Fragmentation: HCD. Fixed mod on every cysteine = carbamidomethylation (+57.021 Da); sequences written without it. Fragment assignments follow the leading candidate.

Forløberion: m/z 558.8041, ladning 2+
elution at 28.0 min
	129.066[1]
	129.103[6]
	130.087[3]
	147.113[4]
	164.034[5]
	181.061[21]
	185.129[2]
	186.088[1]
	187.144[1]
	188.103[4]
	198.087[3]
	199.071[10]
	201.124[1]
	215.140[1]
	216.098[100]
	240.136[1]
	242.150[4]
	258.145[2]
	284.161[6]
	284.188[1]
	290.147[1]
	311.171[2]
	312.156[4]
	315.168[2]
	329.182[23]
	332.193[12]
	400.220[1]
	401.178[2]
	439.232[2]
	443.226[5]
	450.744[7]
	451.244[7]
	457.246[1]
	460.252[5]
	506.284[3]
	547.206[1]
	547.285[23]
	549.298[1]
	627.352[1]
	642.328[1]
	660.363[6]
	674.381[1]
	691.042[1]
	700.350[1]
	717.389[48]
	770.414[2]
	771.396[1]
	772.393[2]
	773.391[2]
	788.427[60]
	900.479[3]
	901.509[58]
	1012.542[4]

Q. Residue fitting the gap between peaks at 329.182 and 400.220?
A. The observed gap, 71.038, agrees with the residue mass of alanine (A), 71.037.

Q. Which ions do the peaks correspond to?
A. y_1 147.113 | y_3 332.193 | y_4 460.252 | y_5 547.285 | y_6 660.363 | y_7 717.389 | y_8 788.427 | y_9 901.509 | b_2 216.098 | b_3 329.182 | b_4 400.220 | y_1-H2O 129.103 | y_1-NH3 130.087 | y_2-NH3 258.145 | y_3-NH3 315.168 | y_4-NH3 443.226 | y_8-H2O 770.414 | y_8-NH3 771.396 | y_10-NH3 1012.542 | y_10-H2O(2+) 506.284 | b_2-H2O 198.087 | b_2-NH3 199.071 | b_3-H2O 311.171 | b_3-NH3 312.156 | b_5-H2O 439.232 | a_2 188.103 | int AG 129.066 | int LA 185.129 | int QG 186.088 | int LS 201.124 | int QL 242.150 | int SQGQ 401.178

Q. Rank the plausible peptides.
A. SQLAGLSQGQK (confidence 99%)

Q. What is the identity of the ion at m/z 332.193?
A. That's y_3 at m/z 332.193, in other words the last 3 residues (GQK), charge 1+.

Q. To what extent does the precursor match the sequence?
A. Calculated m/z 558.8040 implies an error of +0.1 ppm.

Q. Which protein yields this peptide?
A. Protein Wnt-5a (WNT5A, P41221), residues 70 to 80.